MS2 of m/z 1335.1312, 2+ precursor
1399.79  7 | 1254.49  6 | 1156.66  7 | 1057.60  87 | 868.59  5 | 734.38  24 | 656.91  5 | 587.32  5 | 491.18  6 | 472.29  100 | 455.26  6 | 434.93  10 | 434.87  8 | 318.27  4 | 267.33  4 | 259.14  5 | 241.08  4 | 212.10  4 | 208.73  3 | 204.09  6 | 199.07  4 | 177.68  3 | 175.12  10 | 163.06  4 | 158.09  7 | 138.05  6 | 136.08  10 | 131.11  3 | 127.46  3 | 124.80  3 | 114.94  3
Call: QEYSENNENYIEVPLIFDPVTR
Confidence: 90%
Modifications: none; Precursor mass error: -6.7 ppm; Explained intensity: 73%; Cleavages seen: 5 of 21; Protein: Interleukin-1 receptor type 2 (IL1R2, P27930); Residues: 296-317; Protein's organism: Homo sapiens; Precursor neutral mass: 2668.248 Da
Labelled peaks:
1399.79  7 n/a | 1254.49  6 n/a | 1156.66  7 n/a | 1057.60  87 y9 | 868.59  5 n/a | 734.38  24 y6 | 656.91  5 n/a | 587.32  5 y5 | 491.18  6 b4-NH3 | 472.29  100 y4 | 455.26  6 y4-NH3 | 434.93  10 n/a | 434.87  8 n/a | 318.27  4 n/a | 267.33  4 n/a | 259.14  5 y2-NH3 | 241.08  4 b2-NH3 | 212.10  4 n/a | 208.73  3 n/a | 204.09  6 n/a | 199.07  4 n/a | 177.68  3 n/a | 175.12  10 y1 | 163.06  4 n/a | 158.09  7 y1-NH3 | 138.05  6 n/a | 136.08  10 imm(Y) | 131.11  3 n/a | 127.46  3 n/a | 124.80  3 n/a | 114.94  3 n/a

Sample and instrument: Material from Homo sapiens was analysed. Cleaved with trypsin. MS/MS fragmentation: HCD.